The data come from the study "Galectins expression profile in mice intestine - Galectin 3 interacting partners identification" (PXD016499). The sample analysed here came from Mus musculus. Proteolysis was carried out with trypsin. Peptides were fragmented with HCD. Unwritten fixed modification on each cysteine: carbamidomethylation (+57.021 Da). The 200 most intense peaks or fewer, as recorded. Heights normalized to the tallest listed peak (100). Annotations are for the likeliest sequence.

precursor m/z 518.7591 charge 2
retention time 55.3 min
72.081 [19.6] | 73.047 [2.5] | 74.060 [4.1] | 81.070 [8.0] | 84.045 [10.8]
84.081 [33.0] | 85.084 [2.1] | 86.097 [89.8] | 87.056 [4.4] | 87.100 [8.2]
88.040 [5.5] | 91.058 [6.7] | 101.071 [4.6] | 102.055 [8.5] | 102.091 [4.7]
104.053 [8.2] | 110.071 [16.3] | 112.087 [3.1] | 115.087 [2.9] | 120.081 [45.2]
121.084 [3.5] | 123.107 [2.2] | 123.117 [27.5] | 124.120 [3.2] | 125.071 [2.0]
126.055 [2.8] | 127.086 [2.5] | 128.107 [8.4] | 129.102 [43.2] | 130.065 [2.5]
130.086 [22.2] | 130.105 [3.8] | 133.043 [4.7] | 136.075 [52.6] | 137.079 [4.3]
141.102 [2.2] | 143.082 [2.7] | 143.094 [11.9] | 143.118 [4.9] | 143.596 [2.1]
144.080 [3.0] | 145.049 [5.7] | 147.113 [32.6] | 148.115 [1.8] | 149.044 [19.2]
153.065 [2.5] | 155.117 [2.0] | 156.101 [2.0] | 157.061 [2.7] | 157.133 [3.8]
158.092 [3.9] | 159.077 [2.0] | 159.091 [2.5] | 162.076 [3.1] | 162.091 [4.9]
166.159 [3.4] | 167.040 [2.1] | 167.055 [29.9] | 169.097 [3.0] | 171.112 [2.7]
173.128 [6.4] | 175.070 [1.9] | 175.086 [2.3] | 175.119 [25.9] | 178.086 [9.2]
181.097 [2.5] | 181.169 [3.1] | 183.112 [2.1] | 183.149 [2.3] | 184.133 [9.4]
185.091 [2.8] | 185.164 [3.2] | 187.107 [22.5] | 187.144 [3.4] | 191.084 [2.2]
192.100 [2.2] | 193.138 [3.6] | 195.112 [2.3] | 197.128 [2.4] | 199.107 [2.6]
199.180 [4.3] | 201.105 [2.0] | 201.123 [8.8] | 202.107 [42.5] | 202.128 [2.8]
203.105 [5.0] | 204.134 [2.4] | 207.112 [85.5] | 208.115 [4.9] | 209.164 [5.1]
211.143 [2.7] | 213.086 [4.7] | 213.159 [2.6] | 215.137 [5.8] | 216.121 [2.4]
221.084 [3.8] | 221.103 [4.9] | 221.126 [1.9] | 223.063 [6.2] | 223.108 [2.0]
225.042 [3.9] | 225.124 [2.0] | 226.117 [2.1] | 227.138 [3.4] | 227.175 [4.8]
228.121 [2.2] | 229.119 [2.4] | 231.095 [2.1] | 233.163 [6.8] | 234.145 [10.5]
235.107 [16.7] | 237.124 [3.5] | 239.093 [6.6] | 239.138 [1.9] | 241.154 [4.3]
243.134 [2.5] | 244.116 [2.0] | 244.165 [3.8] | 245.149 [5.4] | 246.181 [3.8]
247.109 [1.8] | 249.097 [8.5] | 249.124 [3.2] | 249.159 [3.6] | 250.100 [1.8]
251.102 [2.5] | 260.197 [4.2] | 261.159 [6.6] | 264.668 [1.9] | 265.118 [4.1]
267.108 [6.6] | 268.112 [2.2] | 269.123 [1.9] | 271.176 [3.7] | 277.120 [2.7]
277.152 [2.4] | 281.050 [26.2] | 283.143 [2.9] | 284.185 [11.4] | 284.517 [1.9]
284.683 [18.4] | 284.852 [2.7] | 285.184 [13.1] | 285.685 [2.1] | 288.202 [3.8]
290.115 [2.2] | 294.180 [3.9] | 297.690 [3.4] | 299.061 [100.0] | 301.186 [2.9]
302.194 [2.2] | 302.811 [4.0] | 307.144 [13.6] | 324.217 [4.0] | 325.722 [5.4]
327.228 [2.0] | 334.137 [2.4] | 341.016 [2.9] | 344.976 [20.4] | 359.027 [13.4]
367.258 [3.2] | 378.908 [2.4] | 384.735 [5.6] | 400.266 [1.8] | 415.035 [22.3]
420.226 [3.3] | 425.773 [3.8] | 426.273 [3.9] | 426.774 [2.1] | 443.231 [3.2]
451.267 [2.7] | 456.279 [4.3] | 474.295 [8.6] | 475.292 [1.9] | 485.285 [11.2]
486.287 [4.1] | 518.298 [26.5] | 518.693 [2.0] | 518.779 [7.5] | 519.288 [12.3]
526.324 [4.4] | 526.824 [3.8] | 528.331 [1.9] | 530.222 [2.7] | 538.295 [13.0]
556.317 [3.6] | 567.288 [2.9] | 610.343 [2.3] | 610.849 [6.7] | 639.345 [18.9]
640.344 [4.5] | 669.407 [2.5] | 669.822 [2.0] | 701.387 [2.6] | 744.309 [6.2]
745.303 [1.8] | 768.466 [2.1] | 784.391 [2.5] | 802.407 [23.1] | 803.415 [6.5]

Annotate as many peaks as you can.
175.119 y1 +R
288.202 y2 +L
451.267 y3 +Y
538.295 y4 +S
639.345 y5 +T
802.407 y6 +Y
235.107 b2 +SF
158.092 y1-NH3
271.176 y2-NH3
784.391 y6-H2O
207.112 a2
74.060 immonium T
86.097 immonium L/I
112.087 immonium R-NH3
120.081 immonium F
136.075 immonium Y
87.100 immonium L/I isotope
121.084 immonium F isotope
137.079 immonium Y isotope
208.115 a2 isotope
640.344 y5 isotope
803.415 y6 isotope

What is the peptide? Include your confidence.
SFYTSYLR - 0.99

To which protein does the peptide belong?
Sulfhydryl oxidase 1 (Qsox1, Q8BND5), residues 260 to 267.

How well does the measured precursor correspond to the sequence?
By calculation the m/z is 518.7585, which means an error of +1.1 ppm.

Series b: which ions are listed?
b2.